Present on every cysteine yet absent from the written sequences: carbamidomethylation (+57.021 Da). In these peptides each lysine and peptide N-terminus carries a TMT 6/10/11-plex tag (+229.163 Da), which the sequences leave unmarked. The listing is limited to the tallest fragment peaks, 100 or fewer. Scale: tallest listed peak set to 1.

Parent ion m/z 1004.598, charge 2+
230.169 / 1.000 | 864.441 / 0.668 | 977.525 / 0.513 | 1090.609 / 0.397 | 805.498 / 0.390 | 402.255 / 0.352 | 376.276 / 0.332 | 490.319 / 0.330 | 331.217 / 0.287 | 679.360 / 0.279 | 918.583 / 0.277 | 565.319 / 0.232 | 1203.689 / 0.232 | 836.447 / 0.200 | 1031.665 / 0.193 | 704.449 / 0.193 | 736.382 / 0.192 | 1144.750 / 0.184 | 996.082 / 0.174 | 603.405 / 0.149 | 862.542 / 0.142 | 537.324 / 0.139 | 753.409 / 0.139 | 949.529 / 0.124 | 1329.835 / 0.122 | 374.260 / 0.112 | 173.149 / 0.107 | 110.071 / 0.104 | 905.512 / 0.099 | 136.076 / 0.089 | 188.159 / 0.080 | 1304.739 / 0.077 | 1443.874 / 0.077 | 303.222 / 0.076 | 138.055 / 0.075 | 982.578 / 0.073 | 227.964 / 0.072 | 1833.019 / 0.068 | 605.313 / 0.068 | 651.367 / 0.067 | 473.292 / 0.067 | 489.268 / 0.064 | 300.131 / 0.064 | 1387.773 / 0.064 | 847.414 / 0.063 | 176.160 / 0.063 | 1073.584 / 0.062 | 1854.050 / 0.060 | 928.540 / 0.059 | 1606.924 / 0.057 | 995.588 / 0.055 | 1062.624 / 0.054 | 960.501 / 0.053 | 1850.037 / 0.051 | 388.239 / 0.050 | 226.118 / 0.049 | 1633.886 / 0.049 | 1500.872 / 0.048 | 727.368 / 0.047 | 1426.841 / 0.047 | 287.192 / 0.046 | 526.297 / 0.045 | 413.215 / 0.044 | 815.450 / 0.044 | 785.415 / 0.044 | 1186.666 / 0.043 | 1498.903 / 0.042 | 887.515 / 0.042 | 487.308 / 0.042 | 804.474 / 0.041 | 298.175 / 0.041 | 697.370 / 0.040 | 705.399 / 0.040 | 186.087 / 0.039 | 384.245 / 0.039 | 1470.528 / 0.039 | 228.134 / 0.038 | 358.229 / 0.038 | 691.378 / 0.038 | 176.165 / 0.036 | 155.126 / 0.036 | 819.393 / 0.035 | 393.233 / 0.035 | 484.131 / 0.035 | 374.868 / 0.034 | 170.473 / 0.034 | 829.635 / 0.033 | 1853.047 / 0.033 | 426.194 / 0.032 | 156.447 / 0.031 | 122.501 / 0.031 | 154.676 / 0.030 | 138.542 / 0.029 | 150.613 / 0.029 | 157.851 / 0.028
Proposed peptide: TAYNGQIIITTINK
Estimated confidence: secure
Formula: C85[13C]8H156N20[15N]2O26
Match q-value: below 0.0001
Source protein: Atypical protein kinase C (aPKC, A1Z9X0)
Protein positions: 35-48
Taxon: Drosophila melanogaster
Measured neutral mass: 2007.181 Da
Order not shown by the fragments: none
Identified fragments:
Imm-Y	136.076
internal GQ	186.087
internal IN	228.134
intact tag	230.169
internal NGQ	300.131
a1	303.222
b1	331.217
a2	374.260
y1	376.276
b2-H2O	384.245
b2	402.255
internal NGQI	413.215
y2-NH3	473.292
y2	490.319
a3	537.324
b3	565.319
y3	603.405
a4	651.367
b4	679.360
y4	704.449
b5	736.382
y5	805.498
a6	836.447
b6-NH3	847.414
b6	864.441
y6	918.583
a7	949.529
b7-NH3	960.501
b7	977.525
precursor-H2O++	995.588
precursor-NH3++	996.082
y7	1031.665
b8-NH3	1073.584
b8	1090.609
y8	1144.750
b9-NH3	1186.666
b9	1203.689
b10	1304.739
y10	1329.835
b11-H2O	1387.773
y11-NH3	1426.841
y11	1443.874
b12-H2O	1500.872
y12	1606.924

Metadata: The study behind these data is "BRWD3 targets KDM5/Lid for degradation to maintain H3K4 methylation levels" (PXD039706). This sample is of Drosophila melanogaster origin. Sample conditions: material: embryos; time: 18-24 h after egg laying; extract: anti-HA immunoprecipitation; mixed conditions: BRWD3-HA IP and Oregon-R control IP, 3 replicates each. Proteolysis was carried out with trypsin. Run on Orbitrap Fusion, fragmented with HCD.